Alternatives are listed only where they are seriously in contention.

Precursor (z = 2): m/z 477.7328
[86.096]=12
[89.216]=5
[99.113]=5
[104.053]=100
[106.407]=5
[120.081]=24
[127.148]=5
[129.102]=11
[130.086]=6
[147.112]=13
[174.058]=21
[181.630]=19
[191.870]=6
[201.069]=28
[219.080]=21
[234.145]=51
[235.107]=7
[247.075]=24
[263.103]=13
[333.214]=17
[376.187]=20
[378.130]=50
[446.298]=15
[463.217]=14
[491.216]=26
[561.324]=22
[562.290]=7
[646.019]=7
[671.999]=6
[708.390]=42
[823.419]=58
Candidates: {"MDFDLVSK": "99%"}
Molecular formula: C42H67N9O14S
Intensity explained: 81%
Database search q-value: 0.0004
Protein: 26S proteasome non-ATPase regulatory subunit 6 homolog (RPN7, Q93Y35)
Position in protein: 150-157
Species: Arabidopsis thaliana
Specificity: one end was not made by the enzyme
Fragment annotation: 147.11: y1, 234.15: y2, 333.21: y3, 446.30: y4, 561.32: y5, 708.39: y6, 823.42: y7, 247.08: b2, 129.10: y1-H2O, 130.09: y1-NH3, 219.08: a2, 235.11: internal DF-CO, 263.10: internal DF, 376.19: internal FDL, 378.13: internal DFD, 491.22: internal DFDL, 86.10: L/I immonium, 104.05: M immonium, 120.08: F immonium

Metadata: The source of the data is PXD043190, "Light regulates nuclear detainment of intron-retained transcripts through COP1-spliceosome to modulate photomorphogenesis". Sample species: Arabidopsis thaliana. Sample details: genotype: DCS2 overexpression (YFP tag); treatment: immunoprecipitation bait DCS2 (YFP tag). Digested with trypsin. Instrument = Orbitrap Fusion; fragmentation = HCD.